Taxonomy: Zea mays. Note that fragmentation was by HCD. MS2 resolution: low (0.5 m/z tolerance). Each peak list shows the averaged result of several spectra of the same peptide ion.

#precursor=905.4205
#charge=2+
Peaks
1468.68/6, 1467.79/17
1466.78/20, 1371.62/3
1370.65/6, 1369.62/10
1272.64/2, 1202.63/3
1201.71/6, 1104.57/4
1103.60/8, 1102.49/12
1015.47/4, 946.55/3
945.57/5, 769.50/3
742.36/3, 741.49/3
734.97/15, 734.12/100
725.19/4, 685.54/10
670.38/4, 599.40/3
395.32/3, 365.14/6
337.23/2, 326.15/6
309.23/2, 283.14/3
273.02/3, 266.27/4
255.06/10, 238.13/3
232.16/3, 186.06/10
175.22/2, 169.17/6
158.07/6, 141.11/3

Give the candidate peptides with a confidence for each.
NASAPPAVSNC(+57.02)AAGFYGR (99%)

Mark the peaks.
734.12 → y14++
1466.78 → y14
1467.79 → y14 M+1
1102.49 → y10
1369.62 → y13
685.54 → y13++
255.06 → b3-H2O
186.06 → b2
1103.60 → y10 M+1
1201.71 → y11
326.15 → b4-H2O
169.17 → b2-NH3
1370.65 → y13 M+1
670.38 → y6
1015.47 → y9
232.16 → y2
741.49 → y7
395.32 → y3
1202.63 → y11 M+1
599.40 → y5
273.02 → b3
769.50 → y15++
175.22 → y1
1272.64 → y12

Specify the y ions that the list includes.
y1, y2, y3, y5, y6, y7, y9, y10, y11, y12, y13, y14 and y15.

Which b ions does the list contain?
b2 and b3.

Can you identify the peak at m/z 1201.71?
m/z 1201.71 is identified as y11, representing the last 11 residues (VSNCAAGFYGR), charge 1+.